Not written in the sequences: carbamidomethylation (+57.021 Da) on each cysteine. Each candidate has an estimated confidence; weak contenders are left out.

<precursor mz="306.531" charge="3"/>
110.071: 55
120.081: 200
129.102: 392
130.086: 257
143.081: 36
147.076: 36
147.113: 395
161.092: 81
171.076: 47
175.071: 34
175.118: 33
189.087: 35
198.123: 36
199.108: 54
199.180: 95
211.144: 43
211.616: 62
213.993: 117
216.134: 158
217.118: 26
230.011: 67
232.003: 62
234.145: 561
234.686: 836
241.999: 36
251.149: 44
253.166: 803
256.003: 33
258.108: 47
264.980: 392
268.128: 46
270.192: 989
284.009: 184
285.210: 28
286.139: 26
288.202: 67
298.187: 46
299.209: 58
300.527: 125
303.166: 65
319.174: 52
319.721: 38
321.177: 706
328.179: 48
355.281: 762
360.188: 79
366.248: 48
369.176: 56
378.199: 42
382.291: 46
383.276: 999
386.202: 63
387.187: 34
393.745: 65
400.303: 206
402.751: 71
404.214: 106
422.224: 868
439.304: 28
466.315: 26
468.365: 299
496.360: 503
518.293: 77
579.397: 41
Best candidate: LRLITSSK
Posterior probability: 99%
Mods: none
Theoretical neutral mass: 916.5706 Da
Share of listed intensity explained: 72%
Neutral mass: 916.571 Da
Peak annotations:
110.071: 55 ?
120.081: 200 ?
129.102: 392 y1-H2O
130.086: 257 y1-NH3
143.081: 36 ?
147.076: 36 internal SS-CO
147.113: 395 y1
161.092: 81 y3^2+
171.076: 47 internal TS-H2O
175.071: 34 internal SS
175.118: 33 ?
189.087: 35 internal TS
198.123: 36 ?
199.108: 54 ?
199.180: 95 ?
211.144: 43 ?
211.616: 62 y4^2+
213.993: 117 ?
216.134: 158 y2-H2O
217.118: 26 y2-NH3
230.011: 67 ?
232.003: 62 ?
234.145: 561 y2
234.686: 836 ?
241.999: 36 ?
251.149: 44 ?
253.166: 803 b2-NH3
256.003: 33 ?
258.108: 47 ?
264.980: 392 ?
268.128: 46 ?
270.192: 989 b2
284.009: 184 ?
285.210: 28 ?
286.139: 26 ?
288.202: 67 ?
298.187: 46 ?
299.209: 58 b5^2+
300.527: 125 p-H2O^3+
303.166: 65 y3-H2O
319.174: 52 ?
319.721: 38 ?
321.177: 706 y3
328.179: 48 ?
355.281: 762 a3
360.188: 79 ?
366.248: 48 b3-NH3
369.176: 56 ?
378.199: 42 ?
382.291: 46 ?
383.276: 999 b3
386.202: 63 ?
387.187: 34 ?
393.745: 65 y7-H2O^2+
400.303: 206 ?
402.751: 71 y7^2+
404.214: 106 y4-H2O
422.224: 868 y4
439.304: 28 ?
466.315: 26 ?
468.365: 299 a4
496.360: 503 b4
518.293: 77 ?
579.397: 41 b5-H2O

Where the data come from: The sample originates from Homo sapiens. Digestion: trypsin. The experiment used HCD for fragmentation.